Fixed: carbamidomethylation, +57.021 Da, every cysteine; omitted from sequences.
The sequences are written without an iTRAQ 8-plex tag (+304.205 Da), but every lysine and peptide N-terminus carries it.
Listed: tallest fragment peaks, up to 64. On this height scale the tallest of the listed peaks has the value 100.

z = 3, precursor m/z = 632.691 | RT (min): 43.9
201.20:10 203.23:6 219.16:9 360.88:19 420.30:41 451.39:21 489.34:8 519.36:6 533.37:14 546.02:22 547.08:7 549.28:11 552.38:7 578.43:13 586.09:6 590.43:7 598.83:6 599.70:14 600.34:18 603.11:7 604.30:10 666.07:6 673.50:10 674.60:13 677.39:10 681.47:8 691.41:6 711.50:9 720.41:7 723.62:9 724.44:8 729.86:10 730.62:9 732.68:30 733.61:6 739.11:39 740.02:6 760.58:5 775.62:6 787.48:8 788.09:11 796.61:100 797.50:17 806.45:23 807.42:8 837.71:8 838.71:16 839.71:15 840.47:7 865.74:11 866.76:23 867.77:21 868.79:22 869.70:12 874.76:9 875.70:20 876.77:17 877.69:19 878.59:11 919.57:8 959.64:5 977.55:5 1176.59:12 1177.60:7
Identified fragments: {"451.39": "y(1)+ +K", "720.41": "y(3)+ +IR", "360.88": "y(3)++", "977.55": "y(5)+ +QE", "489.34": "y(5)++", "546.02": "y(6)++ +L", "674.60": "y(8)++ +QE", "739.11": "y(9)++ +E", "420.30": "b(1)+ +D", "549.28": "b(2)+ +E", "677.39": "b(3)+ +Q", "806.45": "b(4)+ +E", "919.57": "b(5)+ +L", "1176.59": "b(7)+ +QE", "723.62": "b(9)++ +IR", "590.43": "y(2)-NH3+", "959.64": "y(5)-H2O+", "807.42": "b(4)+ M+1", "1177.60": "b(7)+ M+1"}
First choice: DEQELQEIRK
Match probability: 0.99
Other contenders: n/a
PTMs: only the fixed ones | Calculated mass: 1895.0574 Da | Explained intensity: 31% | Order not shown by the fragments: Q6-E7, I8-R9

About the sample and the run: Organism(s): Rattus rattus. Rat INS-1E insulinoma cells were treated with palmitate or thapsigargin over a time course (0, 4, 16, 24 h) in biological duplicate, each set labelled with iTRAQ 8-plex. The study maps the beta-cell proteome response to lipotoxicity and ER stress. Recorded for this sample: material: INS-1E insulinoma cells; strain: INS-1E. Digestion was done with trypsin. MS2 spectra: CID, acquired on LTQ Orbitrap Velos. Expect fragment mass errors of up to 0.5 m/z.